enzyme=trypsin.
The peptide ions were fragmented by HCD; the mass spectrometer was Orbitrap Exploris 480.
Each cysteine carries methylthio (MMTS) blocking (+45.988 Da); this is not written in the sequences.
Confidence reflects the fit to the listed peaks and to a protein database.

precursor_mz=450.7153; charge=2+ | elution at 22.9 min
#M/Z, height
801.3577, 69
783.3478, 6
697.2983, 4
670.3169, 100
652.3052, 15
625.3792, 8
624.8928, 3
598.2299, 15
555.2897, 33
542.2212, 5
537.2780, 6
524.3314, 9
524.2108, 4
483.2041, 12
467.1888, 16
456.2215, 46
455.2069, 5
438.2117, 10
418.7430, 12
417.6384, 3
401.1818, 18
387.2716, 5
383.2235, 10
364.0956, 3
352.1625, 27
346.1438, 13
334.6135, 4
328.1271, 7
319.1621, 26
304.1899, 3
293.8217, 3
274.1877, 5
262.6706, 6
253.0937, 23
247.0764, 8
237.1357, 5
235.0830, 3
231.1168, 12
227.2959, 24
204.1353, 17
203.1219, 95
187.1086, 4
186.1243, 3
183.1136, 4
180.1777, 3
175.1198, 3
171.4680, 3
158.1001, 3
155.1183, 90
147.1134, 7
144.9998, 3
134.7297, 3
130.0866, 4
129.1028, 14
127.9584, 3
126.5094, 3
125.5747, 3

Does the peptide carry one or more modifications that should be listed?
No reportable modification.

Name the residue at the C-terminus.
Lysine, symbol K.

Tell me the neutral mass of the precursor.
899.416 Da. Working: subtract the proton mass 1.00728 from the m/z, then multiply by 2.

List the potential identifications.
VMDVHDGK, very strong, 99%

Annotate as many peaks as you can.
y6 670.3169 | a2 203.1219 | y7 801.3577 | y4 456.2215 | y5 555.2897 | int. DVH 352.1625 | y3 319.1621 | int. HD 253.0937 | y7++ 401.1818 | y2 204.1353 | int. DVHD 467.1888 | y6-H2O 652.3052 | y1-H2O 129.1028 | b3 346.1438 | b2 231.1168 | int. MDVH 483.2041 | y4-H2O 438.2117 | int. MD 247.0764 | y1 147.1134 | y7-H2O 783.3478 | y5-H2O 537.2780 | int. VH 237.1357 | y1-NH3 130.0866 | y2-NH3 187.1086 | b6 697.2983 | y2-H2O 186.1243